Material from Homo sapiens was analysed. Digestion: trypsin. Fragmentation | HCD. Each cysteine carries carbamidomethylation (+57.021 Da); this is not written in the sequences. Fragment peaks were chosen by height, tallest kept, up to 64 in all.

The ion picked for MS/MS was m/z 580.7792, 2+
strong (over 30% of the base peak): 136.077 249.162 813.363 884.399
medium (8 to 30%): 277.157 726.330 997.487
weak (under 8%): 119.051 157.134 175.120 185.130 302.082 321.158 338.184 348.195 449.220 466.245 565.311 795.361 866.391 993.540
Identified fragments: y1 +R at 175.12; y2 +Y at 338.18; y5 +CVQ(deam) at 726.33; y6 +S at 813.36; y7 +A at 884.40; y8 +L at 997.49; b2 +YL at 277.16; b3 +A at 348.20; y2-NH3 at 321.16; y3-H2O at 449.22; y7-H2O at 866.39; a2 at 249.16; internal LA-CO at 157.13; internal LA at 185.13; immonium Y at 136.08
Best candidate: YLASCVQ(deam)YR [very strong]
Calculated monoisotopic mass: 1159.5332 Da
Precursor error: +9.2 ppm
Matched intensity: 94%
Bond coverage: 6 of 8
Protein: WD repeat-containing protein WRAP73 (WRAP73, Q9P2S5)
Protein positions: 22-30
Organism: Homo sapiens
Observed mass: 1159.544 Da
Residues whose order the peaks leave open: C5-Q7